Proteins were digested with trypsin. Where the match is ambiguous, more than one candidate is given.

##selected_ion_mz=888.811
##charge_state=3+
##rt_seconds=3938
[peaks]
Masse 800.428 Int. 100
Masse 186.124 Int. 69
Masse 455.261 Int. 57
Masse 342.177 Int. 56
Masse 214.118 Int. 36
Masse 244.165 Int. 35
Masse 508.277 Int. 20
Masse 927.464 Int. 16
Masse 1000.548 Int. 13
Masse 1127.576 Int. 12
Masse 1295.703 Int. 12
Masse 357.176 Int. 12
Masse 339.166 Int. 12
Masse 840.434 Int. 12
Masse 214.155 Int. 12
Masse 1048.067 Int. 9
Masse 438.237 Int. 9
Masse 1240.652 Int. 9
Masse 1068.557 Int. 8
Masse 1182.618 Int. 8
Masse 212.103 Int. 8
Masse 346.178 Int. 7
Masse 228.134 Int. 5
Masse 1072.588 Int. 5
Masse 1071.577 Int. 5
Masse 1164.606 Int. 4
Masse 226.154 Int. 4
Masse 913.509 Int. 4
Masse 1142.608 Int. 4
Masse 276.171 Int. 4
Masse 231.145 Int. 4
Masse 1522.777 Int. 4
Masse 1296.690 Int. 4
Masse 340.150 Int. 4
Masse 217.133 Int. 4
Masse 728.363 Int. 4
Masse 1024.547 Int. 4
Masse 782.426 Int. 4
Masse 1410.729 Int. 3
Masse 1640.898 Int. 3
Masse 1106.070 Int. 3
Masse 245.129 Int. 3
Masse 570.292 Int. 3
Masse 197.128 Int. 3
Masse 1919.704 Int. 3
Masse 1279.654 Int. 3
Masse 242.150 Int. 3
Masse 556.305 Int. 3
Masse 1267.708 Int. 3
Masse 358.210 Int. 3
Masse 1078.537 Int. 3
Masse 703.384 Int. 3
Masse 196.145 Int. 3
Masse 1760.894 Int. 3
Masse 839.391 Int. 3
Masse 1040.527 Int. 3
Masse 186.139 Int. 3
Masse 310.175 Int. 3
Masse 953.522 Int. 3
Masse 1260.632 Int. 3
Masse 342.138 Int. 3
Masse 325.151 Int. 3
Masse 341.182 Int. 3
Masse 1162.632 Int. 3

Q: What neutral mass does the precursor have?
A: Subtract 1.00728 from the m/z and multiply the result by 3: 2663.411 Da.

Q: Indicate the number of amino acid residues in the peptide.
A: Peptide length = 24 residues.

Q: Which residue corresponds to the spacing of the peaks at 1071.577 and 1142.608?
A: The two peaks differ by 71.031; this matches alanine (A), residue mass 71.037.

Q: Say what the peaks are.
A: 186.12 [a2]; 212.10 [internal PN]; 214.12 [b2]; 214.16 [internal QI-CO]; 217.13 [internal PF-CO]; 226.15 [y2-H2O]; 228.13 [y4 2+]; 242.15 [internal QI]; 244.17 [y2]; 245.13 [internal PF]; 325.15 [b3-NH3]; 341.18 [y3-NH3]; 342.18 [b3]; 346.18 [internal PFT]; 357.18 [internal QID]; 358.21 [y3]; 438.24 [b4-NH3]; 455.26 [b4]; 556.31 [y5]; 570.29 [b5]; 703.38 [y6]; 782.43 [y7-H2O]; 800.43 [y7]; 913.51 [y8]; 1000.55 [y9]; 1048.07 [y19 2+]; 1071.58 [y10]; 1072.59 [y10 isotope]; 1142.61 [y11]; 1162.63 [b10-H2O]; 1522.78 [b13]

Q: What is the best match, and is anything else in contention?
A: NVQIDPLFRPNDIAASIPFTPNPK
Estimated confidence: 99%
Runners-up: none

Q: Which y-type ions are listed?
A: y2, y3, y4, y5, y6, y7, y8, y9, y10, y11 and y19.

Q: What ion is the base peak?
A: m/z 800.428 is assigned as y7, that is, the last 7 residues (PFTPNPK), charge 1+.

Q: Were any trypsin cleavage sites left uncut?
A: The peptide contains none.

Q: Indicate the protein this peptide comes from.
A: TonB-dependent receptor (RGC53_05860, A0AAW8XG62, Helicobacter pylori), residues 355 to 378.